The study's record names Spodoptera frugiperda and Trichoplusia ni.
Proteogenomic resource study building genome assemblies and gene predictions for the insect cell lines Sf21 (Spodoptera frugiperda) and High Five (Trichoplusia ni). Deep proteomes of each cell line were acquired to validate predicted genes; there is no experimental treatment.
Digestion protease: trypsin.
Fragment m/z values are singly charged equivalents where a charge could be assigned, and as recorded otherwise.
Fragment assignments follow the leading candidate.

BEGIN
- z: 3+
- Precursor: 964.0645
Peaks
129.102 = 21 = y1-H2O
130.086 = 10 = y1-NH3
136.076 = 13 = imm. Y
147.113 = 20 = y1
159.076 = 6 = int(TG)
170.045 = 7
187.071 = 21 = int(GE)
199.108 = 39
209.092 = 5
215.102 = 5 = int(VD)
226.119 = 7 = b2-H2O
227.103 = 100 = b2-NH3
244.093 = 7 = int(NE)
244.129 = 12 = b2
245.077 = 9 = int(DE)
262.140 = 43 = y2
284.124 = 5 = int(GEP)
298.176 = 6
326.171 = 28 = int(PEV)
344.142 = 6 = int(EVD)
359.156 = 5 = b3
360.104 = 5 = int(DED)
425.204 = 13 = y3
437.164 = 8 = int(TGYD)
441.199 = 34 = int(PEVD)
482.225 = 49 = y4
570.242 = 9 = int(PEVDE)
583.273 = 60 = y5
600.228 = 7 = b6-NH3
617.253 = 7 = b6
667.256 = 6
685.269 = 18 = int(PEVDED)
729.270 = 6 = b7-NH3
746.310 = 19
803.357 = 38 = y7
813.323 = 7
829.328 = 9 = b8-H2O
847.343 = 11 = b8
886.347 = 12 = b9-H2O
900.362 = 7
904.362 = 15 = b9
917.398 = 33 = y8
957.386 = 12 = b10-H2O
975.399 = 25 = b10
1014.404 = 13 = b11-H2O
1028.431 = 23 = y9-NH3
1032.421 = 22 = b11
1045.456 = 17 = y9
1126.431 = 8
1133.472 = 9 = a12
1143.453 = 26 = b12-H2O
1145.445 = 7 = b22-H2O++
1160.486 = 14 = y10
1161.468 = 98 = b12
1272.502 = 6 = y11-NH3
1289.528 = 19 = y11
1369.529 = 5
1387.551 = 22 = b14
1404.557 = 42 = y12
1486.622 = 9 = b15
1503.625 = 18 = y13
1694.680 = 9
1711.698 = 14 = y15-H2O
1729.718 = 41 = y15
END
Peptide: KDDSGNETGAGEPEVDEDQNGYTGYDK
Chance of being right: 99%
Also possible: none found
Modifications: none
Precursor error: +0.7 ppm
Backbone bonds with an ion: 20 of 26
Precursor neutral mass: 2889.172 Da
Residues whose order the peaks leave open: K1-D2, S4-N6, E7-T8, P13-E14, G21-Y22